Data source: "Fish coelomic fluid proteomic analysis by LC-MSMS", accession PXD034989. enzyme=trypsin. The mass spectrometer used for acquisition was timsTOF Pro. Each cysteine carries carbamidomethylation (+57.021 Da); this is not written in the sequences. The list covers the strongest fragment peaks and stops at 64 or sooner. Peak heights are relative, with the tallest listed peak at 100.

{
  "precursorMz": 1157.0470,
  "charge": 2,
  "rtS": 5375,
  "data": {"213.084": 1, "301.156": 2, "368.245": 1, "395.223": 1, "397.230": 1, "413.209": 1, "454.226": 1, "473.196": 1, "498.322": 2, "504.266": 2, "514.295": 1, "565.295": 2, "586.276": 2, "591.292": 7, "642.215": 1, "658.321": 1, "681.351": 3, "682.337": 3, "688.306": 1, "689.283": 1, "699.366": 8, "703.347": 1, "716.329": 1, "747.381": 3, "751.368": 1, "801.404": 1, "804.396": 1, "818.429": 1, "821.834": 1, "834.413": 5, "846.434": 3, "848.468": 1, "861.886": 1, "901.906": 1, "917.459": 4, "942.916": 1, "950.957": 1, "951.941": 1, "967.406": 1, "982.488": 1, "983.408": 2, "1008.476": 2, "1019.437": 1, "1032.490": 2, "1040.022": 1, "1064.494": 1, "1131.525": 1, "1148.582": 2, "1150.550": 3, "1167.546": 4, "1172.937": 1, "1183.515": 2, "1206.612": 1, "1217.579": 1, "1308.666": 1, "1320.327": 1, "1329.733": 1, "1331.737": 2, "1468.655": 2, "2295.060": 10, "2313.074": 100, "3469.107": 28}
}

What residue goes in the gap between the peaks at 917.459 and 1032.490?
The interval measures 115.031 and matches aspartate (D), residue mass 115.027.

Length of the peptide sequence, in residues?
22 amino acid residues.

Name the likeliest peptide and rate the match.
ELGITNAFADNADFSGVSDEIK 0.99

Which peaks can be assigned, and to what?
  395.223 b4-H2O
  504.266 y4
  514.295 b5
  591.292 y5
  681.351 b7-H2O
  682.337 b7-NH3
  699.366 b7
  747.381 y7
  834.413 y8
  846.434 b8
  917.459 b9
  1032.490 b10
  1167.546 y11
  1217.579 b12
  2313.074 precursor